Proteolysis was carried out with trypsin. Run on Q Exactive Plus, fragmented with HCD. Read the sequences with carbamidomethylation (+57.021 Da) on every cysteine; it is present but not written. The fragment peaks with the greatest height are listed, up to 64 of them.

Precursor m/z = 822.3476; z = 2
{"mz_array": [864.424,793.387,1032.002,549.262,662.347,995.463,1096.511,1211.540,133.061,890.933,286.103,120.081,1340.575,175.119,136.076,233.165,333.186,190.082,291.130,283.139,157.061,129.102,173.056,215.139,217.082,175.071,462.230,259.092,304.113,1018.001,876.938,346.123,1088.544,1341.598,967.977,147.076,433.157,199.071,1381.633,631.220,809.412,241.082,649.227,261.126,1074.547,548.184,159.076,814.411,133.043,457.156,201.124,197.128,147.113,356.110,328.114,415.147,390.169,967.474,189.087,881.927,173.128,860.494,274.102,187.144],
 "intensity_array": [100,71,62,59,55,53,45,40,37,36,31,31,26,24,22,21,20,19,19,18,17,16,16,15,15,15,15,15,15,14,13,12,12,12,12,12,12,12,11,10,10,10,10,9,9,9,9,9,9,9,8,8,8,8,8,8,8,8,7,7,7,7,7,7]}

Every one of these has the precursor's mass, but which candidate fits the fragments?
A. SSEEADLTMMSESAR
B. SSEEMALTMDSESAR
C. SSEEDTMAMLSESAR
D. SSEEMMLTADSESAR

Select C (SSEEDTMAMLSESAR).

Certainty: 0.99
Assignments: a2 147.076, b2-H2O 157.061, int(SA) 159.076, int(LS-CO) 173.128, b2 175.071, y1 175.119, int(SE-CO) 189.087, int(SE-H2O) 199.071, int(LS) 201.124, int(SE) 217.082, int(EE-H2O) 241.082, int(EE) 259.092, b3-H2O 286.103, b3 304.113, int(SEE-H2O) 328.114, y3 333.186, int(SEE) 346.123, b4-H2O 415.147, b4 433.157, y4 462.230, b5 548.184, y5 549.262, b6-H2O 631.220, b6 649.227, y6 662.347, y7 793.387, y8 864.424, y9 995.463, y10 1096.511, y11 1211.540, y12 1340.575